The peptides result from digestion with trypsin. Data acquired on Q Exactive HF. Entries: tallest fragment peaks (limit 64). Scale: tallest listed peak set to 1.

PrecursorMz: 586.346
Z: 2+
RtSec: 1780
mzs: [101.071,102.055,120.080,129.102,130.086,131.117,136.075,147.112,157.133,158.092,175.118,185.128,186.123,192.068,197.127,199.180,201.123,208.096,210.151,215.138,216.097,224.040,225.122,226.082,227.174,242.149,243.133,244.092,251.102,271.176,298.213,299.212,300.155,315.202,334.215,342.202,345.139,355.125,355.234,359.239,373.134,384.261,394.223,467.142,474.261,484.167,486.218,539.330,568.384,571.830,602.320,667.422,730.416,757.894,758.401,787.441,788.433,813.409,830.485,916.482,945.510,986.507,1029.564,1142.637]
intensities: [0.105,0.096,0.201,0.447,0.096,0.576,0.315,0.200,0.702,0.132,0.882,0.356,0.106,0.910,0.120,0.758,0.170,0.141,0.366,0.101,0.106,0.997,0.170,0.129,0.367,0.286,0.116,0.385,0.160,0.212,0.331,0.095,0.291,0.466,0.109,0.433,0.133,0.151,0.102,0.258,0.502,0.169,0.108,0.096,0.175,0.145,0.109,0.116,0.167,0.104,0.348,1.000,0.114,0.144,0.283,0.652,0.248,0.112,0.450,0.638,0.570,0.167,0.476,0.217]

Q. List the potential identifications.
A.
1. LLDYPGRPLK (confidence 0.99)

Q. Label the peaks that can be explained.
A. 147.112 = y1, 667.422 = y6, 334.215 = y6^2, 830.485 = y7, 945.510 = y8, 227.174 = b2, 342.202 = b3, 602.320 = b5, 129.102 = y1-H2O, 130.086 = y1-NH3, 199.180 = a2, 136.075 = imm Y